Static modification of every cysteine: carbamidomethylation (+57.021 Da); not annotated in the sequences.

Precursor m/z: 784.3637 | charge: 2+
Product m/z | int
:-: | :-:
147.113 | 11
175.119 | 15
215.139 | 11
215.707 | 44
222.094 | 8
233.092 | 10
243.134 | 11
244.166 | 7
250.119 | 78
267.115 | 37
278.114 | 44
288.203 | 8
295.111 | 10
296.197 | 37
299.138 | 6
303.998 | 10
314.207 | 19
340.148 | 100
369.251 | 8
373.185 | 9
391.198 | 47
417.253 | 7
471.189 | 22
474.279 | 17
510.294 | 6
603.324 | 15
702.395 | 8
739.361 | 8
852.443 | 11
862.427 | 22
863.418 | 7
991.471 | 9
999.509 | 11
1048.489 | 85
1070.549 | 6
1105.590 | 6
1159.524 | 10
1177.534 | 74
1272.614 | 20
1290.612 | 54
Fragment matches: y1 +R (175.119), y2 +L (288.203), y3 +W (474.279), y4 +E (603.324), y5 +V (702.395), y6 +C (862.427), y7 +E (991.471), y8 +G (1048.489), y9 +E (1177.534), y10 +L (1290.612), b2 +NY (278.114), b3 +L (391.198), y9-18 (1159.524), y10-18 (1272.614), b3-18 (373.185), a2 (250.119), LE-28 internal (215.139), LE internal (243.134)
Top hit: NYLEGECVEWLR
Confidence in the match: 99%
Also possible: none in contention
PTMs: only the fixed ones
Molecular formula: C69H102N18O22S
Explained intensity: 58%
Bond coverage: 10 of 11
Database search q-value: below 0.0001
Stretches of unproven order: N1-Y2

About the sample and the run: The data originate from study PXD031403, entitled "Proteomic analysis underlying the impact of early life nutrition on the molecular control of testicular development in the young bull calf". Organism: Bos taurus. Experimental condition: material: testes parenchyma. Peptides were generated by digestion with trypsin. The instrument in this experiment was Q Exactive; ions were fragmented by HCD.